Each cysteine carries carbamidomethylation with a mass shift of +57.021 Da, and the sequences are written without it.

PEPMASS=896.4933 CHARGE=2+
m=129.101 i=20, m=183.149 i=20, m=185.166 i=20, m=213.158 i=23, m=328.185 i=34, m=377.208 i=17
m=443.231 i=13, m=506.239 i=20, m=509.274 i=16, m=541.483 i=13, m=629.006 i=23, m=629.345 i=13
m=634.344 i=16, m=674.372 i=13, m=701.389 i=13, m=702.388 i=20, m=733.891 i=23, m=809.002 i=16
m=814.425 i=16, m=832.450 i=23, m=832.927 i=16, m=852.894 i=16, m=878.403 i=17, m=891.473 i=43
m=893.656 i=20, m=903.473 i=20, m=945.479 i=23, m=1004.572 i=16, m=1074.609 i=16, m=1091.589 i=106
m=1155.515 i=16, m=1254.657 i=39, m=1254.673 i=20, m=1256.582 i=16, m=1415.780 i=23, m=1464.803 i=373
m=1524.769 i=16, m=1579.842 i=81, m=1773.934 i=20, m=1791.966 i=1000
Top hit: LVDPLYSIKEKETEK (99%)
Mods: none; Formula: C81H134N18O27; Error: +3.0 ppm; Explained intensity: 82%; Bonds covered: 9 of 14; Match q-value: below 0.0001; Source protein: Glucosamine-6-phosphate deaminase 1 (GNPDA1, P46926); Residues: 265-279
Annotation:
m=129.101 i=20 <y1-H2O>, m=183.149 i=20 <unknown>, m=185.166 i=20 <a2>, m=213.158 i=23 <b2>, m=328.185 i=34 <b3>, m=377.208 i=17 <y3>
m=443.231 i=13 <unknown>, m=506.239 i=20 <y4>, m=509.274 i=16 <unknown>, m=541.483 i=13 <unknown>, m=629.006 i=23 <unknown>, m=629.345 i=13 <unknown>
m=634.344 i=16 <y5>, m=674.372 i=13 <unknown>, m=701.389 i=13 <b6>, m=702.388 i=20 <unknown>, m=733.891 i=23 <unknown>, m=809.002 i=16 <unknown>
m=814.425 i=16 <b14-H2O++>, m=832.450 i=23 <unknown>, m=832.927 i=16 <unknown>, m=852.894 i=16 <unknown>, m=878.403 i=17 <unknown>, m=891.473 i=43 <y7>
m=893.656 i=20 <unknown>, m=903.473 i=20 <unknown>, m=945.479 i=23 <unknown>, m=1004.572 i=16 <y8>, m=1074.609 i=16 <unknown>, m=1091.589 i=106 <y9>
m=1155.515 i=16 <unknown>, m=1254.657 i=39 <y10>, m=1254.673 i=20 <unknown>, m=1256.582 i=16 <unknown>, m=1415.780 i=23 <b12>, m=1464.803 i=373 <y12>
m=1524.769 i=16 <unknown>, m=1579.842 i=81 <y13>, m=1773.934 i=20 <unknown>, m=1791.966 i=1000 <p>

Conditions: The study's record names Homo sapiens and Trypanosoma cruzi cruzi. Protein digestion was performed with trypsin. The instrument used was TripleTOF 6600.